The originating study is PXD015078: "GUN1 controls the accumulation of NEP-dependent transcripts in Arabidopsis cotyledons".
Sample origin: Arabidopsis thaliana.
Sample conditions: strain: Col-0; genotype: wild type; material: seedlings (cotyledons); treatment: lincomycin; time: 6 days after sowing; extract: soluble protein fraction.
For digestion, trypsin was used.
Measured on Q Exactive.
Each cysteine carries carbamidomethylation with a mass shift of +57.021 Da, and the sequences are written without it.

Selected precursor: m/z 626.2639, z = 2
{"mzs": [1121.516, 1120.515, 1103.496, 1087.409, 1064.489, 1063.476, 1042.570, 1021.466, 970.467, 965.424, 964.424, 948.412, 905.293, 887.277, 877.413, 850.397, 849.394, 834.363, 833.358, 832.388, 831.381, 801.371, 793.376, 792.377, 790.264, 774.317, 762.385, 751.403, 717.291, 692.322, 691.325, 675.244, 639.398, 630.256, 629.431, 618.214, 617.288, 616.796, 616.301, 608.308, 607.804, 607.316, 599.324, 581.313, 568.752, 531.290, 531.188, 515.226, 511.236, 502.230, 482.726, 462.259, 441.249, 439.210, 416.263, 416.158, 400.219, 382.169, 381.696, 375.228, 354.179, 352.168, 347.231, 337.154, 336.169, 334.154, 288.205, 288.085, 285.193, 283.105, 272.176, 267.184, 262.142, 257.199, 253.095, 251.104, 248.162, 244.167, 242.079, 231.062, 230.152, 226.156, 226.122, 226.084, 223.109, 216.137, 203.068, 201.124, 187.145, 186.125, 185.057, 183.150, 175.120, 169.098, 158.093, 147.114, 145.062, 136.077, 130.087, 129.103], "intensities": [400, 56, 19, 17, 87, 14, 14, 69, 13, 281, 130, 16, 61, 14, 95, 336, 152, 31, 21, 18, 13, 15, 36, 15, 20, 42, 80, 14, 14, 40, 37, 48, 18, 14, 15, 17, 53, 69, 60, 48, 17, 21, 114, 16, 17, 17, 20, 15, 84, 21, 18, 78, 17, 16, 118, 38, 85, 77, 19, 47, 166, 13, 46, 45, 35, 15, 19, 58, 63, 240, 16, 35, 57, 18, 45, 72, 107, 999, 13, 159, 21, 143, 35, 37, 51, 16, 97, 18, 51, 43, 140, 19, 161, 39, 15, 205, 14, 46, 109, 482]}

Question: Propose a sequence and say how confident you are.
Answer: DDGSDYHDVTK [0.99]

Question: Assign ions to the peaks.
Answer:
147.114: y1
248.162: y2
347.231: y3
462.259: y4
599.324: y5
762.385: y6
381.696: y6²⁺
877.413: y7
439.210: y7²⁺
482.726: y8²⁺
1021.466: y9
511.236: y9²⁺
568.752: y10²⁺
231.062: b2
288.085: b3
790.264: b7
905.293: b8
129.103: y1-H2O
130.087: y1-NH3
230.152: y2-H2O
581.313: y5-H2O
502.230: y9-H2O²⁺
1087.409: b10-H2O
203.068: a2
416.158: internal DYH
515.226: internal YHDV
531.188: internal DYHD
136.077: immonium Y

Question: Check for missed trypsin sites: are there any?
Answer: None were missed.

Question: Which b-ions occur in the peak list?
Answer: b2, b3, b7 and b8.

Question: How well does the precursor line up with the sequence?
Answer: The theoretical m/z is 626.2598, which gives an error of +6.5 ppm.

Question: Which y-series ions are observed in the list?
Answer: y1, y2, y3, y4, y5, y6, y7, y8, y9 and y10.